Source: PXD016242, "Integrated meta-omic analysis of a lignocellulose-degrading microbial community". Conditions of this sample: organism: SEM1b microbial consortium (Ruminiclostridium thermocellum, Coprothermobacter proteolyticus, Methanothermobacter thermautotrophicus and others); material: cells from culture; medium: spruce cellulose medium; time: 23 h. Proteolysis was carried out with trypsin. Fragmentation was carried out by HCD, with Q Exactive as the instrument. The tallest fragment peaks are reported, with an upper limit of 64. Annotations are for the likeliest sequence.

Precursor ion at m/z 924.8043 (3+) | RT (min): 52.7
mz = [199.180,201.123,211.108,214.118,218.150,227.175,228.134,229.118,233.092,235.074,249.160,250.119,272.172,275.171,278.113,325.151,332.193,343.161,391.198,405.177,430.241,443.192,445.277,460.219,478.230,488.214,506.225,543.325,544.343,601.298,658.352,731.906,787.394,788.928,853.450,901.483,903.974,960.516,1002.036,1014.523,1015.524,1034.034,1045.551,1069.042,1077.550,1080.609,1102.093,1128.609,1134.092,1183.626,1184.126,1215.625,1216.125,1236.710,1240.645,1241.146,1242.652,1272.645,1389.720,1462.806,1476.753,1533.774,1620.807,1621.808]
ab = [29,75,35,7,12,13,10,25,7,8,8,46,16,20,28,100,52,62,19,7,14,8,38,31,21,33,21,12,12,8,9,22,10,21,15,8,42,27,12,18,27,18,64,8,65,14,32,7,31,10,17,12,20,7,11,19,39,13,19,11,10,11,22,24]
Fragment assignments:
y2: 218.150
y3: 275.171
y4: 332.193
y5: 445.277
y6: 544.343
y10: 1080.609
y11: 1236.710
y13: 1462.806
y13 2+: 731.906
y14 2+: 788.928
y15 2+: 853.450
y16 2+: 903.974
y17 2+: 960.516
y18 2+: 1034.034
y19 2+: 1077.550
y20 2+: 1134.092
y21 2+: 1215.625
y22 2+: 1272.645
b2: 229.118
b3: 343.161
b4: 506.225
y18-CH4SO 2+: 1002.036
y19-CH4SO 2+: 1045.551
y19-NH3 2+: 1069.042
y20-CH4SO 2+: 1102.093
y21-CH4SO 2+: 1183.626
y22-CH4SO 2+: 1240.645
b2-H2O: 211.108
b3-H2O: 325.151
b4-H2O: 488.214
b5-H2O: 601.298
a2: 201.123
a4: 478.230
int(VN): 214.118
int(LGG): 228.134
int(SM[+15.9949]): 235.074
int(NY-CO): 250.119
int(NY): 278.113
int(NYL): 391.198
y21-CH4SO 2+ M+1: 1184.126
y21 2+ M+1: 1216.125
y22-CH4SO 2+ M+1: 1241.146
Candidate: EVNYLSM[+15.9949]LTENPQ[+0.9840]RPYYLVLGGAK (fairly confident)
Precursor mass error: +2.5 ppm
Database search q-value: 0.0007
Source protein: Phosphoglycerate kinase (pgk, B5Y8I0)
Species: Coprothermobacter proteolyticus